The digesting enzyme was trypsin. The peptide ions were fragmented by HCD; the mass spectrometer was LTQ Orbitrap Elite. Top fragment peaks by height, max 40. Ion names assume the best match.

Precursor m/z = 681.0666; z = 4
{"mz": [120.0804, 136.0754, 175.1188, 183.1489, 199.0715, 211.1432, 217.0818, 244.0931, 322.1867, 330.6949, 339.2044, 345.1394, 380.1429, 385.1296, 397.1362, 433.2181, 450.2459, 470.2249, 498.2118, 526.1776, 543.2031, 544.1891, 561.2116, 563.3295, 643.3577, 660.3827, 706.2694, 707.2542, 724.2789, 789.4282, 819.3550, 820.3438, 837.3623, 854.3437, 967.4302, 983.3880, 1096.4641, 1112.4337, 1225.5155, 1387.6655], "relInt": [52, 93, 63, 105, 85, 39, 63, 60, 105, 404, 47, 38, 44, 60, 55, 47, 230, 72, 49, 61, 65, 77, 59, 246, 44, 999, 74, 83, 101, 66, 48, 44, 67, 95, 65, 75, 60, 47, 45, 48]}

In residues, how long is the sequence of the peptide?
Peptide length = 23 residues.

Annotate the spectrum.
175.1188 → y1 +R
322.1867 → y2 +F
450.2459 → y3 +Q
563.3295 → y4 +L
660.3827 → y5 +P
330.6949 → y5²⁺
789.4282 → y6 +E
244.0931 → b2 +QD
345.1394 → b3 +T
561.2116 → b5 +SE
724.2789 → b6 +Y
837.3623 → b7 +I
433.2181 → y3-NH3
643.3577 → y5-NH3
543.2031 → b5-H2O
544.1891 → b5-NH3
706.2694 → b6-H2O
707.2542 → b6-NH3
819.3550 → b7-H2O
183.1489 → internal PL-CO
199.0715 → internal DT-H2O
211.1432 → internal PL
217.0818 → internal DT
339.2044 → internal PLQ
380.1429 → internal SEY
385.1296 → internal SC(cam)H
470.2249 → internal PVGTD
498.2118 → internal ISC(cam)H
120.0804 → Imm-F
136.0754 → Imm-Y

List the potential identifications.
QDTSEYIISC(cam)HPVGTDEEPLQFR (99%)